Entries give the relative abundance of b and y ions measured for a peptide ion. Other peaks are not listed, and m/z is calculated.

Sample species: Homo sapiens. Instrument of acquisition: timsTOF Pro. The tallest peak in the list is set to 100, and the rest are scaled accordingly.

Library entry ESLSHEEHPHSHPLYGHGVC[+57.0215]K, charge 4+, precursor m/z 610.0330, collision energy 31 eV
307.143 73 y2
406.212 72 y3
463.233 30 y4
467.234 100 y8++
515.761 95 y9++
554.257 88 b5
600.292 41 y5
657.314 37 y6
696.336 80 y12++
812.342 67 b7
813.391 67 y14++
820.377 14 y7
933.461 79 y8
949.401 57 b8
1030.514 45 y9
1154.537 7 y20++

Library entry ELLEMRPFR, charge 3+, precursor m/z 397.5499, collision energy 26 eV
322.187 36 y2
353.694 100 y5++
418.216 26 y6++
419.240 49 y3
474.758 26 y7++
531.300 31 y8++
575.341 27 y4
706.382 18 y5
835.424 7 y6

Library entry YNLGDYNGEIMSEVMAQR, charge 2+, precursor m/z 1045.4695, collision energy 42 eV
278.114 82 b2
374.215 100 y3
505.255 75 y4
563.246 40 b5
604.324 34 y5
726.309 32 b6
733.366 47 y6
820.398 28 y7
840.352 72 b7
897.374 18 b8
951.439 27 y8
1026.416 36 b9
1064.523 54 y9
1250.587 32 y11
1270.541 32 b11
1364.630 25 y12

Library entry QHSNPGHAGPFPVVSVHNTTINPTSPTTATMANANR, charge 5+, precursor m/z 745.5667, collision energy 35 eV
353.157 43 b3
474.242 45 y4
475.230 15 y9++
545.279 51 y5
565.760 12 b11++
574.280 38 y11++
614.286 38 b12++
617.796 76 y12++
621.274 33 b6
663.821 57 b13++
676.320 20 y6
713.355 15 b14++
716.846 100 y14++
756.871 43 b15++
758.333 29 b7
777.367 27 y7
848.404 42 y8
949.452 46 y9
988.479 38 y19++
1050.500 19 y10
1130.513 36 b11
1146.567 46 b22++
1147.552 29 y11
1234.584 15 y12

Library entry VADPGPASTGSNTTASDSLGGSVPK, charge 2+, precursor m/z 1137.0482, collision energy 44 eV
244.166 100 y2
440.214 43 b5
487.287 60 y5
544.309 57 y6
744.425 50 y8
796.384 45 b9
946.484 81 y10
1017.521 40 y11
1118.569 51 y12
1219.616 81 y13
1256.575 39 b14